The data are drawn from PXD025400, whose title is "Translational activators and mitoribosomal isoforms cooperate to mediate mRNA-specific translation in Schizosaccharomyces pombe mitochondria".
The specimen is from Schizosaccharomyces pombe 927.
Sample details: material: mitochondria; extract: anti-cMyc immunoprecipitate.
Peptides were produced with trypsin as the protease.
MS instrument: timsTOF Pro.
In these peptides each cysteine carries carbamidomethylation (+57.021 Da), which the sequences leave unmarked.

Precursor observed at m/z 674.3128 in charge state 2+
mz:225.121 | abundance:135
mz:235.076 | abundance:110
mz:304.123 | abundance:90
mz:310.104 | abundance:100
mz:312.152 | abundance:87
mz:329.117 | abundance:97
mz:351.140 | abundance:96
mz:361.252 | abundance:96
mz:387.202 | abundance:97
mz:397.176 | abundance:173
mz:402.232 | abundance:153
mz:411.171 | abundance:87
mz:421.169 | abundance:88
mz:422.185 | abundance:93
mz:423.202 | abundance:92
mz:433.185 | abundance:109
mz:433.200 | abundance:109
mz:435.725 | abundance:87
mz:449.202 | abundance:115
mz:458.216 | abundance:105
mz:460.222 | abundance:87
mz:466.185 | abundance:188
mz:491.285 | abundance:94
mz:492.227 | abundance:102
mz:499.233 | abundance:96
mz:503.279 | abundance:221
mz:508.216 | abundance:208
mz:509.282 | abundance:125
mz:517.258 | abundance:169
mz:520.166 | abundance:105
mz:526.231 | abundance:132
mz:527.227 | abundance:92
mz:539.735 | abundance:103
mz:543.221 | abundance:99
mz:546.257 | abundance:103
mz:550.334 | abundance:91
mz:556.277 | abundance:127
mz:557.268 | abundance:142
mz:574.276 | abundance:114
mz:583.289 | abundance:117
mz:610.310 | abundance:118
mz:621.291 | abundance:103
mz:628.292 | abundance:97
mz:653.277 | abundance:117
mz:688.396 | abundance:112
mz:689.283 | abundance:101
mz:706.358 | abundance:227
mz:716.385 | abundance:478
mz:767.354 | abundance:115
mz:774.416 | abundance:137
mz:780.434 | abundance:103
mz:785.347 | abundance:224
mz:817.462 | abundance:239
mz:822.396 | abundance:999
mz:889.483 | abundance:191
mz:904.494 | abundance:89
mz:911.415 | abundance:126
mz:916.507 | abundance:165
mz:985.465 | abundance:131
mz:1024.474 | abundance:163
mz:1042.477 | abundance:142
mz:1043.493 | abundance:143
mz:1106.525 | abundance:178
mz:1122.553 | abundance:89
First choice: GFTGYFTGDASPK, 99%
Modifications: none
Chemical formula: C62H86N14O20
Calculated mass: 1346.6143 Da
Precursor error: -2.4 ppm
Backbone bonds with an ion: 6 of 12
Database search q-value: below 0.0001
Source protein: Folic acid synthesis protein fol1 (fol1, Q4LB35)
Location: 678-690
Taxon: Schizosaccharomyces pombe
Order not fixed by the main ion series: G1-T3, F6-T7, A10-K13
Ions assigned: y4 402.232; int(FTGD) 421.169; b5-H2O 508.216; y5 517.258; b5 526.231; y6-H2O 556.277; y6 574.276; y8 822.396; y9 985.465; y10-H2O 1024.474; y10 1042.477